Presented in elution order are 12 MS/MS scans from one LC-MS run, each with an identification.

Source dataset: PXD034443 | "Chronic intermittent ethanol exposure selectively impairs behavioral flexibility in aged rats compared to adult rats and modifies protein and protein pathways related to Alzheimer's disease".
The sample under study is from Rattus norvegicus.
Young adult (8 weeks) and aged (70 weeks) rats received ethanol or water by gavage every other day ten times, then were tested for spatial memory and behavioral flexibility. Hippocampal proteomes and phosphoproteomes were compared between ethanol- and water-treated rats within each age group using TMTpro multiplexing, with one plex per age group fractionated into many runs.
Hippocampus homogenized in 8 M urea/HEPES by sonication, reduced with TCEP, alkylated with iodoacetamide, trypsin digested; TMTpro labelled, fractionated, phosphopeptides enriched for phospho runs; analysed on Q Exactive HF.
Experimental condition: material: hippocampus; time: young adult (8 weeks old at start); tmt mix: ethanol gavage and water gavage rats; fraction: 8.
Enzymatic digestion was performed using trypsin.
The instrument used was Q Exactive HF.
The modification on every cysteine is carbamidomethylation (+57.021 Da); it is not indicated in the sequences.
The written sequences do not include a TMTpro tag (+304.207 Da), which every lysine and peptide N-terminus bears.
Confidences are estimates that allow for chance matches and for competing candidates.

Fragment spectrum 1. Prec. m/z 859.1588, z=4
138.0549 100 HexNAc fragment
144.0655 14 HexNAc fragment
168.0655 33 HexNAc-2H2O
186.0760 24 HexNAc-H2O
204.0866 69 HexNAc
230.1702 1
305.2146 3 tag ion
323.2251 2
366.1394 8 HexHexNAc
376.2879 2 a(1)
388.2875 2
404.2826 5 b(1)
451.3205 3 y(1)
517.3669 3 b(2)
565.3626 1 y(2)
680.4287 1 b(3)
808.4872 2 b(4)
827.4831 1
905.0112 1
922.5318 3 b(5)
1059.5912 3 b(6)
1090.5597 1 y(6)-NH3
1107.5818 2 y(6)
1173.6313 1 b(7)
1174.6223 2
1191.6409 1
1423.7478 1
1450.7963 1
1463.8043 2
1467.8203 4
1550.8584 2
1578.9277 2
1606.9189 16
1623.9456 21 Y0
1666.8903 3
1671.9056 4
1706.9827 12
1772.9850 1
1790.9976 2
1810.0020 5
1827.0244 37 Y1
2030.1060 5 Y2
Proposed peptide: VIYQNHNK carrying about 1810 Da of N-glycan of unsettled composition
Confidence: highly likely
Competing matches: none close

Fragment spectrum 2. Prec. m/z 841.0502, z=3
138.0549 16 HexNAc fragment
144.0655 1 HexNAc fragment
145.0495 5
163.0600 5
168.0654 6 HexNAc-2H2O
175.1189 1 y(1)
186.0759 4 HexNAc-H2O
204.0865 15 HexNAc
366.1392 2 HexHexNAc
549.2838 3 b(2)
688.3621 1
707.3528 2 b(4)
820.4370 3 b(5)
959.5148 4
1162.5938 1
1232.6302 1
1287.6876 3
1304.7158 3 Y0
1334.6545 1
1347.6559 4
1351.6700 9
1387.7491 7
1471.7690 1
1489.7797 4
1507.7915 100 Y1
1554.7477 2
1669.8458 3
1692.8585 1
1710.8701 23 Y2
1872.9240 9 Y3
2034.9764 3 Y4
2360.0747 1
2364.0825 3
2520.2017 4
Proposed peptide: EDGTLPVN[Glycan:HexNAc2Hex5]R
Confidence: highly likely
Competing matches: none close
Mods: an N-glycan of composition HexNAc2Hex5 on N8 | Calculated mass: 2520.1285 Da | Matched intensity: 76% | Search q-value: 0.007

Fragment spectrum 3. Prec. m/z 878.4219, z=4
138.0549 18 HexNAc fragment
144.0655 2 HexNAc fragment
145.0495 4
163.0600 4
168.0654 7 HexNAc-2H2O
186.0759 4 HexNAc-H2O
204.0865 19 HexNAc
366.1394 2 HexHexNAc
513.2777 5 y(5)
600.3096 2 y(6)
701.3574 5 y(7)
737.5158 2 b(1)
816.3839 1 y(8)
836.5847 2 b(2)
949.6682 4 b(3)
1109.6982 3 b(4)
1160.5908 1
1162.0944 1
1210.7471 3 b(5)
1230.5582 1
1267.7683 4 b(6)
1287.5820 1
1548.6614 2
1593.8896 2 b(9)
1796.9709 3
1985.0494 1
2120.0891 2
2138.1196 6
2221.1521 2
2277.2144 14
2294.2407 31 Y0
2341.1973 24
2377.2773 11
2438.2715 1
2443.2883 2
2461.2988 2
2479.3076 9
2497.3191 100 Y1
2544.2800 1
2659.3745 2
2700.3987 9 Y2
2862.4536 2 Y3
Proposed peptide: KVICTGPN[Glycan:HexNAc2Hex5]DTSPGSPR
Confidence: highly likely
Competing matches: none close
Mods: an N-glycan of composition HexNAc2Hex5 on N8 | Calculated mass: 3509.6574 Da | Matched intensity: 71% | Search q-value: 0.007 | Organism: Rattus norvegicus

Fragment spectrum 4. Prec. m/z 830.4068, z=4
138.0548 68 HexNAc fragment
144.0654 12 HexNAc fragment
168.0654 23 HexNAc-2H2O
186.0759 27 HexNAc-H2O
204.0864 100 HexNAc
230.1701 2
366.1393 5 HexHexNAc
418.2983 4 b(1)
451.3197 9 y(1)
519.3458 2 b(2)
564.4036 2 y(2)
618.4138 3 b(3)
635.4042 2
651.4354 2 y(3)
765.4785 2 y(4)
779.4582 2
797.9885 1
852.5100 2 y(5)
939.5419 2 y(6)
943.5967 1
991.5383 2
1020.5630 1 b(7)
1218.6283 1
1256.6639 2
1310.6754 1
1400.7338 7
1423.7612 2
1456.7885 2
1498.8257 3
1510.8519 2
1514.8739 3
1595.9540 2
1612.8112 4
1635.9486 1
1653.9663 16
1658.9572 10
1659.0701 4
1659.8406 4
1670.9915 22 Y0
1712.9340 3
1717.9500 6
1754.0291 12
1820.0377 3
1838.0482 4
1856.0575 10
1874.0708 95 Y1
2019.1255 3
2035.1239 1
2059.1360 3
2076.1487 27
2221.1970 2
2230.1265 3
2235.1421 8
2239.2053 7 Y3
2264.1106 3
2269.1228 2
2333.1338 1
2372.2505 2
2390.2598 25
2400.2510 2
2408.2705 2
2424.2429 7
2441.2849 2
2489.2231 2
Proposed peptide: LTVNSSNSIK with an N-glycan of about 1648 Da, composition not settled
Confidence: highly likely
Competing matches: none close

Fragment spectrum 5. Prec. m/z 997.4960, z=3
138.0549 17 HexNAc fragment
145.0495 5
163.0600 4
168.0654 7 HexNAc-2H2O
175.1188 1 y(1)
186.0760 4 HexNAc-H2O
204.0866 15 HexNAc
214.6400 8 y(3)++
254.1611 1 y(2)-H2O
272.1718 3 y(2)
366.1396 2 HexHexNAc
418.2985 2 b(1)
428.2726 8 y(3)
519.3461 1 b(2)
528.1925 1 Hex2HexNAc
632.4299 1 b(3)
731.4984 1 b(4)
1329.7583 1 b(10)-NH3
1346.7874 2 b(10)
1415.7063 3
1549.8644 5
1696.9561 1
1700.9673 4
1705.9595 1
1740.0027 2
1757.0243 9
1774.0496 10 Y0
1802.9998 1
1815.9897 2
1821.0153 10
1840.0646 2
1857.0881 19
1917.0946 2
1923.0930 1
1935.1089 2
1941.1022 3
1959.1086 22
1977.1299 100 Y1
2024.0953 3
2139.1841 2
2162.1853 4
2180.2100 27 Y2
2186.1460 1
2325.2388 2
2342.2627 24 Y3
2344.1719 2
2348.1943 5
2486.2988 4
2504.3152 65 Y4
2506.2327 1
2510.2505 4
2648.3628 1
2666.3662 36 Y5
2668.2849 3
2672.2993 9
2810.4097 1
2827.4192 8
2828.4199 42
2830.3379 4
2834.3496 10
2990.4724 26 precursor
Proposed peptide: LTIVN[Glycan:HexNAc2Hex5]SSVLDRPR
Confidence: highly likely
Competing matches: none close
Mods: an N-glycan of composition HexNAc2Hex5 on N5 | Calculated mass: 2989.4662 Da | Matched intensity: 64% | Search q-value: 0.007 | Organism: Rattus norvegicus

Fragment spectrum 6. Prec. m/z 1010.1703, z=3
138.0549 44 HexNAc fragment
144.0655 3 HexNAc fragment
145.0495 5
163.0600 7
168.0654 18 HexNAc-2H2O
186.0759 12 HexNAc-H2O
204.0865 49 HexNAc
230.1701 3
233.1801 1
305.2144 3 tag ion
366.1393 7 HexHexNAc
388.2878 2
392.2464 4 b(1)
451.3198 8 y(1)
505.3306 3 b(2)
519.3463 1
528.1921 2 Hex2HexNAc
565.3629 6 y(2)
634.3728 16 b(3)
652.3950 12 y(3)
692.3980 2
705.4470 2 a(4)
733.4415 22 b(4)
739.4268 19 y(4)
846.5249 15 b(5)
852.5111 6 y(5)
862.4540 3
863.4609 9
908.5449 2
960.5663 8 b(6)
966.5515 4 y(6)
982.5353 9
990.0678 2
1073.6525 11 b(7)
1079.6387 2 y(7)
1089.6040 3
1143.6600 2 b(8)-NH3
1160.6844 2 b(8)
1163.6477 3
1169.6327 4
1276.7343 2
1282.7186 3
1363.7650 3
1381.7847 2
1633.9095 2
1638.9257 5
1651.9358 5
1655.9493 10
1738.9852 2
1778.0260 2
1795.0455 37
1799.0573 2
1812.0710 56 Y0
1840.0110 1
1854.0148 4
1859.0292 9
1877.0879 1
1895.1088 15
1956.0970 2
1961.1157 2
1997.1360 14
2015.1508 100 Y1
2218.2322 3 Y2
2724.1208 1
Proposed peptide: SLEVLN[Glycan:HexNAc2Hex5]LSSNK
Confidence: highly likely
Competing matches: none close
Mods: an N-glycan of composition HexNAc2Hex5 on N6 | Calculated mass: 3027.4878 Da | Matched intensity: 71% | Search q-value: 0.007

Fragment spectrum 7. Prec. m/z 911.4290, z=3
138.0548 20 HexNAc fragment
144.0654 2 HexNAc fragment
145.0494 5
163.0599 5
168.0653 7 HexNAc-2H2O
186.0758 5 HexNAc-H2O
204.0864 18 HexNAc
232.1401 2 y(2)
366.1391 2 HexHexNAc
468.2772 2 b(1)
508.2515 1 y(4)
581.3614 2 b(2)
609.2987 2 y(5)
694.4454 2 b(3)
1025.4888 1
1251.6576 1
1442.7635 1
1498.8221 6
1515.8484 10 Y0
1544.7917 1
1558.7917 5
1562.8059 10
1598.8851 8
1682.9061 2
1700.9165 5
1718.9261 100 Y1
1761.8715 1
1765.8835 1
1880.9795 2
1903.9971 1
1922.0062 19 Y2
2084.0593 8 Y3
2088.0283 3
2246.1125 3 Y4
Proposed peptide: YLIN[Glycan:HexNAc2Hex5]VTFEGR
Confidence: highly likely
Competing matches: none close
Mods: an N-glycan of composition HexNAc2Hex5 on N4 | Calculated mass: 2731.2646 Da | Matched intensity: 78% | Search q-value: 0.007 | Organism: Rattus norvegicus

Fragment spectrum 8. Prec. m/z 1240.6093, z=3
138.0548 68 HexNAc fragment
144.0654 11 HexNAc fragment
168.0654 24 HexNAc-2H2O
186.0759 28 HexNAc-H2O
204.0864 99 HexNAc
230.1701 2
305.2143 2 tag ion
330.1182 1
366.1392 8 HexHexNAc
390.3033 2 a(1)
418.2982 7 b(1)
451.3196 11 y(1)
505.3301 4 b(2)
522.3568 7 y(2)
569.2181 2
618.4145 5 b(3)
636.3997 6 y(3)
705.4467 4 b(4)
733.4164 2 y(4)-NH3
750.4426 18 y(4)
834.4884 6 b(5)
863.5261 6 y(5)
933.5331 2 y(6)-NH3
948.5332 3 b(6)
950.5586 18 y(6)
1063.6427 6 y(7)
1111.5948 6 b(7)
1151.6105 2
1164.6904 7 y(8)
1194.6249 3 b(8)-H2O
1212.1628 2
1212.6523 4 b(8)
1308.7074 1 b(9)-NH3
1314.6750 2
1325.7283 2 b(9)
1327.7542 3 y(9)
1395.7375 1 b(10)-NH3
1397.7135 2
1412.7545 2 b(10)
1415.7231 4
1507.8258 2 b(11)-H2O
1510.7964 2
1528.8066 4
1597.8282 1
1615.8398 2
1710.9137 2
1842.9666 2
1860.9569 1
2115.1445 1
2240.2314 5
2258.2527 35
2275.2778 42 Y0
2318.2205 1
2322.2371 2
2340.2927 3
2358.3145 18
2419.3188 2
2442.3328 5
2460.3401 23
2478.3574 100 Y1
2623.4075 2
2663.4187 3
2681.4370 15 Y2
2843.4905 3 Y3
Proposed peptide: LSLSENYTLSINNAK with an N-glycan of about 1445 Da, composition not settled
Confidence: highly likely
Competing matches: none close

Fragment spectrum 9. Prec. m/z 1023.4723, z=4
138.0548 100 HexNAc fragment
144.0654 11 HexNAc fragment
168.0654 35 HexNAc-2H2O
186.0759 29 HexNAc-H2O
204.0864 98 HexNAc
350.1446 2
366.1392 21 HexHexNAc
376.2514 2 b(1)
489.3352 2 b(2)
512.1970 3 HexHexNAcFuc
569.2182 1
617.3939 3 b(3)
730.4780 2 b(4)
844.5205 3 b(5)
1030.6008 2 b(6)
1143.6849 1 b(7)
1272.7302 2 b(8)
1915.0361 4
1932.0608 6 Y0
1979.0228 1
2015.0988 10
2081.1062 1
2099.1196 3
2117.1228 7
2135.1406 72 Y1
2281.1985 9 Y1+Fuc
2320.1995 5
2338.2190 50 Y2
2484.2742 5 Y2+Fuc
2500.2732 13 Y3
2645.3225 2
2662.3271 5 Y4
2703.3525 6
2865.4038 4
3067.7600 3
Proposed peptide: ALQLNWLENGNLSR, glycosylated (about 2159 Da of glycan, composition uncertain)
Confidence: highly likely
Competing matches: none close

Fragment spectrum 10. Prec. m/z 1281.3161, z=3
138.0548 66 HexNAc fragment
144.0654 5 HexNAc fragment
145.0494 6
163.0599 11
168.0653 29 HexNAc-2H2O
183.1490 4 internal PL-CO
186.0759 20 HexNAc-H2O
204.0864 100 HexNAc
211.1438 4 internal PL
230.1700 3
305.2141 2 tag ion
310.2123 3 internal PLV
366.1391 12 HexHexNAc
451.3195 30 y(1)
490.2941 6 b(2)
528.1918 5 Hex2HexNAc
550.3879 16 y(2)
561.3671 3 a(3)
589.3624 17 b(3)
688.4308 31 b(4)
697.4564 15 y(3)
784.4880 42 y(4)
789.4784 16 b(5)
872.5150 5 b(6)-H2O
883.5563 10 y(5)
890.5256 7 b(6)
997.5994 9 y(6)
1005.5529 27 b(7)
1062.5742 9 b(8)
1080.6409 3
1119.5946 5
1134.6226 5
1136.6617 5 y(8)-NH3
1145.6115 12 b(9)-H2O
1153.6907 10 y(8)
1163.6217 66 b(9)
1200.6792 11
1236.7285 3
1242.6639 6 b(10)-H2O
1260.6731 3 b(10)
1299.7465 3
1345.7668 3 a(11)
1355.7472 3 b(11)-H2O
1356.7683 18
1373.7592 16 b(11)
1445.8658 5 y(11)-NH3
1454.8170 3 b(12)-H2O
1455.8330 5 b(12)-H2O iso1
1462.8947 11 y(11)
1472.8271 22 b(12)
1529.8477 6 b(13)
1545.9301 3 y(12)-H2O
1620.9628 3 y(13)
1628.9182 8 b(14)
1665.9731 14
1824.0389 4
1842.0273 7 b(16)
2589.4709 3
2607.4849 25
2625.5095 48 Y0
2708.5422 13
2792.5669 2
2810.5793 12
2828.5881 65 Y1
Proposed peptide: GQVVTTDGTPLVGVN[Glycan:HexNAc2Hex5]VSFVK
Confidence: highly likely
Competing matches: none close
Mods: an N-glycan of composition HexNAc2Hex5 on N15 | Calculated mass: 3840.9263 Da | Matched intensity: 85% | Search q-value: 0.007 | Organism: Rattus norvegicus

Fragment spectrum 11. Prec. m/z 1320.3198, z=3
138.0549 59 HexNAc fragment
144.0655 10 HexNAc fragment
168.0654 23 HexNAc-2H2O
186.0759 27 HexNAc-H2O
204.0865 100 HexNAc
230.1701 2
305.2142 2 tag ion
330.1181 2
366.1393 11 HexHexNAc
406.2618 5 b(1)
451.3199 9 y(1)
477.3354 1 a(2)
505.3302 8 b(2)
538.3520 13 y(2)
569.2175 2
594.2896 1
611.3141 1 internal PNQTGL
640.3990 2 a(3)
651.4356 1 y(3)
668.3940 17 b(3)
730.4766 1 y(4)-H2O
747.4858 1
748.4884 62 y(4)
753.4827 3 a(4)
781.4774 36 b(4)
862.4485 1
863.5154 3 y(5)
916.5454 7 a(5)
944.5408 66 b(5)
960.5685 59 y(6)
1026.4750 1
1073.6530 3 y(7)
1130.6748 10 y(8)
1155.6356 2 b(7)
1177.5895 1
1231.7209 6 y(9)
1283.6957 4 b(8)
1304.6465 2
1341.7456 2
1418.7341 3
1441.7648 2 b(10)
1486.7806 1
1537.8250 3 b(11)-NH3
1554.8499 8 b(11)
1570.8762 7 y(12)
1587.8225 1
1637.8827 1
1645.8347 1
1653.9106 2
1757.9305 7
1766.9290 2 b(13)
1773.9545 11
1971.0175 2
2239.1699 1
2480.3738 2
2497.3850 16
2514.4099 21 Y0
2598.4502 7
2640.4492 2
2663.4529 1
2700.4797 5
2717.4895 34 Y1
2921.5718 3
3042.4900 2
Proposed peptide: TVYLYPNQTGLPDPLSK, glycosylated (about 1445 Da of glycan, composition uncertain)
Confidence: highly likely
Competing matches: none close

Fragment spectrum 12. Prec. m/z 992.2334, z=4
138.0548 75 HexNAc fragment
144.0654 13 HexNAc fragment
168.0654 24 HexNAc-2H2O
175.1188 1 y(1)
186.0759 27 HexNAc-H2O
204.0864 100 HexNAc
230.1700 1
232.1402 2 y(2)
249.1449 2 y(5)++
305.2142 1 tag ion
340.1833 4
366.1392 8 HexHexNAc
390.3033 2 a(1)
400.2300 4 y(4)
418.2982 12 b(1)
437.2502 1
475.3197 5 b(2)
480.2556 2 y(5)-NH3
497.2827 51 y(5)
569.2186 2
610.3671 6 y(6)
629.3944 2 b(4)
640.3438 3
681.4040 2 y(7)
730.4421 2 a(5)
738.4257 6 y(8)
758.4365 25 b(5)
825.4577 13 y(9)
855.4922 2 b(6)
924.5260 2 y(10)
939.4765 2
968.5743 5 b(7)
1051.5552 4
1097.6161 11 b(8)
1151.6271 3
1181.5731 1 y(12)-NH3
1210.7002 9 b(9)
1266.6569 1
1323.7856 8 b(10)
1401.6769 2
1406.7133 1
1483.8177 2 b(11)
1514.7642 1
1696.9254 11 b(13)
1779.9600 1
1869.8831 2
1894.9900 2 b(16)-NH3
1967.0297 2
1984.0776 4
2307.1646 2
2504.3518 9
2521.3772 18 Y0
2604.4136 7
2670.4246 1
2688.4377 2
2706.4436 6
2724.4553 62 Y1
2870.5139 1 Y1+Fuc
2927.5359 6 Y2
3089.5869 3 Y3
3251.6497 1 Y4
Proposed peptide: IGPGEPLELLCN[Glycan:HexNAc4Hex3Fuc1]VSGALPPAGR
Confidence: highly likely
Competing matches: none close
Mods: an N-glycan of composition HexNAc4Hex3Fuc1 on N12 | Calculated mass: 3964.9034 Da | Matched intensity: 90% | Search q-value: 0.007 | Organism: Rattus norvegicus